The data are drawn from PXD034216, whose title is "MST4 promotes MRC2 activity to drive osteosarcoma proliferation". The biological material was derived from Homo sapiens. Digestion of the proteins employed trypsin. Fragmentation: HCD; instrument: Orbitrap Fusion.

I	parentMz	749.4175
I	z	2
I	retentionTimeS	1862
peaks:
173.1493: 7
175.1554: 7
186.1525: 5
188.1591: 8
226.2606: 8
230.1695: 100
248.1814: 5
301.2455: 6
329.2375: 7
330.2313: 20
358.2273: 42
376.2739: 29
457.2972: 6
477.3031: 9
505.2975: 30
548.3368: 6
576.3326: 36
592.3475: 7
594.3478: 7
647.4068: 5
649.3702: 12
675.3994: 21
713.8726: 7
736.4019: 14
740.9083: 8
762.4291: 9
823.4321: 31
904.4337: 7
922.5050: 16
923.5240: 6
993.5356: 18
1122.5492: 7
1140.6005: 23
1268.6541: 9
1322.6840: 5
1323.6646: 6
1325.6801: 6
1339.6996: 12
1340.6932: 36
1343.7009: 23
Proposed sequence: (+229.16)-QFAVSSGSEK(+229.16) - very high, 99%
PTMs: a TMT 6/10/11-plex tag on the N-terminus and a TMT 6/10/11-plex tag on K10
Precursor error: -2.4 ppm
Matched intensity: 68%
Bonds covered: 8 of 9
Protein match: Intersectin-2 (ITSN2, Q9NZM3)
Observed mass: 1496.820 Da
Order not fixed by the main ion series: S8-E9
Annotation: intact tag (230.1695); a1 (330.2313); b1 (358.2273); y1 (376.2739); a2 (477.3031); b2 (505.2975); a3 (548.3368); b3 (576.3326); y3 (592.3475); a4 (647.4068); y4 (649.3702); b4 (675.3994); y5 (736.4019); parent-NH3^2+ (740.9083); b5 (762.4291); y6 (823.4321); y7 (922.5050); b9 (1122.5492); y9 (1140.6005)